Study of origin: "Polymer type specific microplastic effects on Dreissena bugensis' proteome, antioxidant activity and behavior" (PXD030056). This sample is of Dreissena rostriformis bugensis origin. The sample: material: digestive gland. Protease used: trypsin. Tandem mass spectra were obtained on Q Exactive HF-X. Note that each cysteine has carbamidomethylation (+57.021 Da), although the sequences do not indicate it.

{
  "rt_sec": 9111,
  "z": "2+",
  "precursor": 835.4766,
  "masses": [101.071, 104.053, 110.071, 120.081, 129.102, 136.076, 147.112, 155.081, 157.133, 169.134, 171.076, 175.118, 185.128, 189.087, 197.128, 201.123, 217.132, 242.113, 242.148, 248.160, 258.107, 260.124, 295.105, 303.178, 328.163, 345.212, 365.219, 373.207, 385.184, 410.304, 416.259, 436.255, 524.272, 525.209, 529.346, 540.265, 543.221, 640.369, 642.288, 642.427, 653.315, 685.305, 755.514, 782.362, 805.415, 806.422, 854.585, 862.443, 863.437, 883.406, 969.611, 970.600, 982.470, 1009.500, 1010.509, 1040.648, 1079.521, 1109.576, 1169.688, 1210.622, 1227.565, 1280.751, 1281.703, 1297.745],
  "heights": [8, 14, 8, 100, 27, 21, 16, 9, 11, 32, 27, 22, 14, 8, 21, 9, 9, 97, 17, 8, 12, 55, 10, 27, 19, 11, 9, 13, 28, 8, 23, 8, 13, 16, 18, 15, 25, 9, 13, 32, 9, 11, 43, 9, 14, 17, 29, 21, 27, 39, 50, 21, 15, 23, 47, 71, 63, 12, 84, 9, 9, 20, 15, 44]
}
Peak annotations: 175.12: y1; 303.18: y3; 416.26: y4; 529.35: y5; 642.43: y6; 755.51: y7; 854.59: y8; 969.61: y9; 1040.65: y10; 1169.69: y11; 1297.75: y12; 189.09: b2; 260.12: b3; 373.21: b4; 640.37: y12-H2O^2; 171.08: b2-H2O; 242.11: b3-H2O; 1010.51: b10-H2O; 345.21: a4; 157.13: int. AL-CO; 185.13: int. AL; 242.15: int. LQ; 258.11: int. QE; 101.07: Imm-Q
Putative peptide: STALQEADVILLLGAR (prob. 0.99)
Mass error: -1.4 ppm; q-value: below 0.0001; Observed mass: 1668.939 Da